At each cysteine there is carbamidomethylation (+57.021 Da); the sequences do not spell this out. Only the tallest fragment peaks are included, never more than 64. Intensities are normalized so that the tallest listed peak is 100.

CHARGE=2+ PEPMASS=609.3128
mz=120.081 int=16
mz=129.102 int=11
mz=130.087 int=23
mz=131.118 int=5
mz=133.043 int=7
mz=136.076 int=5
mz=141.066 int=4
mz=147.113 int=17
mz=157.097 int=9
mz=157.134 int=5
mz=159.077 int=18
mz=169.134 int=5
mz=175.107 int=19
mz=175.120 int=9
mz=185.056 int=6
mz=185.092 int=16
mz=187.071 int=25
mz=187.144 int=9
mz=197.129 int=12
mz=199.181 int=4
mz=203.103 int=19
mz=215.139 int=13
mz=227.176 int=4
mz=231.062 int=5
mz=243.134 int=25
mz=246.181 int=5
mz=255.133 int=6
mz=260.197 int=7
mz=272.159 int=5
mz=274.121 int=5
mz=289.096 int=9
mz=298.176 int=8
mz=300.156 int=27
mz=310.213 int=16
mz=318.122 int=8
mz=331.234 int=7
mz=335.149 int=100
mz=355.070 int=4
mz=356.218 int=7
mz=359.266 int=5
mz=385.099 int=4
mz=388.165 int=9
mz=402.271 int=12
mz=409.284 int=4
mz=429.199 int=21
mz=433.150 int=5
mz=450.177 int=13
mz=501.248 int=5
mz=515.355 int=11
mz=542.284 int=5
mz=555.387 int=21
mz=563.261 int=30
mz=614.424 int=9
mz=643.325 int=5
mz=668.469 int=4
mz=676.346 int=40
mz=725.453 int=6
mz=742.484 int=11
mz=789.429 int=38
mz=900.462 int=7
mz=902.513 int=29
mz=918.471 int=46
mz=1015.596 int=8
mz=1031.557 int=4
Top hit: DAIELILDCR
Assignment confidence: almost certain, 99%
Competing matches: nothing close
Calculated monoisotopic mass: 1216.6122 Da
Cleavages seen: 8 of 9
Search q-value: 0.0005
Order not shown by the fragments: D1-A2
Fragment assignments: 175.120 (y1) | 335.149 (y2) | 450.177 (y3) | 563.261 (y4) | 676.346 (y5) | 789.429 (y6) | 918.471 (y7) | 1031.557 (y8) | 187.071 (b2) | 300.156 (b3) | 429.199 (b4) | 542.284 (b5) | 318.122 (y2-NH3) | 433.150 (y3-NH3) | 900.462 (y7-H2O) | 159.077 (a2) | 272.159 (a3) | 199.181 (internal-LI-CO) | 215.139 (internal-IE-CO) | 227.176 (internal-LI) | 243.134 (internal-IE) | 356.218 (internal-IEL) | 133.043 (C(cam) immonium)

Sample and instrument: The study's record names Spodoptera frugiperda and Trichoplusia ni. Recorded for this sample: strain: Sf21; material: cells; extract: tryptic peptides, high pH reversed-phase prefractionated; method: MaxQuant Andromeda peak list, HCD FTMS. Protein cleavage by trypsin. The software merged each recognised isotope cluster into one peak at charge 1.